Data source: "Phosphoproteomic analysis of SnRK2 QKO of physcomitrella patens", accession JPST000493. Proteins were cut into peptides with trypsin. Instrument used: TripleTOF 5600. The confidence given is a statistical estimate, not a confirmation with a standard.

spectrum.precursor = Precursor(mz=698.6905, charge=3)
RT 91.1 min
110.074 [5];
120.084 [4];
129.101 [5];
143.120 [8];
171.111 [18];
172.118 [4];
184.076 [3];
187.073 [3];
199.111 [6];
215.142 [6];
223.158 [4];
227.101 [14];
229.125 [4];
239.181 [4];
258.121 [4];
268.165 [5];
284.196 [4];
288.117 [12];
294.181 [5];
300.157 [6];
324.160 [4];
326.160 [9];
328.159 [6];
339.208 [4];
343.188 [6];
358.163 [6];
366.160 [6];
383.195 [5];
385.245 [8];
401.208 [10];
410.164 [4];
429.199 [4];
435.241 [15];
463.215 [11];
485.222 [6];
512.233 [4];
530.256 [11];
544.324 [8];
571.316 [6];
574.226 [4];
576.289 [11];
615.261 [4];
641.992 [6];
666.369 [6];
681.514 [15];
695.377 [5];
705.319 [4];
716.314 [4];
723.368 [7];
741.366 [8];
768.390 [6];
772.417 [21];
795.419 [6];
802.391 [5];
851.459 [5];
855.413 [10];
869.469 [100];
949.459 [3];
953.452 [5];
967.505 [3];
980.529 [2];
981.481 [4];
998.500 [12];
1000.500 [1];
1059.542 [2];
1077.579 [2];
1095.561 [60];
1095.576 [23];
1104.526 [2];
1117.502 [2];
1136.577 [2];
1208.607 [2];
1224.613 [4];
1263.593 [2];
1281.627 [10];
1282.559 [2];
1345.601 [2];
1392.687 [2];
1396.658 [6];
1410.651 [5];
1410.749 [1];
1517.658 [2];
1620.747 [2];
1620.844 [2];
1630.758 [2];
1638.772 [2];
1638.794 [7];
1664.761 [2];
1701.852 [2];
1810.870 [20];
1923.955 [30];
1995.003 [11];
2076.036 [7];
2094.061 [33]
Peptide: VALTADLEGEPEPPMHLFK
Match probability: 99%
Alternatives: -
Modified residues: none | Calculated monoisotopic mass: 2093.0503 Da | Matched intensity: 64% | Bonds covered: 15 of 18 | Neutral mass: 2093.050 Da | Order not shown by the fragments: P14-M15, H16-L17, F18-K19
Matched peaks:
  110.074 imm. H
  129.101 y1-H2O
  143.120 a2
  171.111 b2
  187.073 int AD
  227.101 int EP
  284.196 b3
  288.117 int TAD
  294.181 y2
  300.157 int ADL
  358.163 int DLE
  366.160 int PMH
  385.245 b4
  429.199 int ADLE
  435.241 y7 2+
  463.215 int PPMH
  544.324 y4
  571.316 b6
  641.992 y17 3+
  723.368 int PPMHLF
  772.417 y6
  795.419 b8-H2O
  855.413 y15 2+
  869.469 y7
  981.481 b10-H2O
  998.500 y8
  1095.561 y9
  1224.613 y10
  1281.627 y11
  1392.687 y12-H2O
  1410.651 y12
  1620.747 y14-H2O
  1638.794 y14
  1810.870 y16
  1923.955 y17
  1995.003 y18
  2094.061 precursor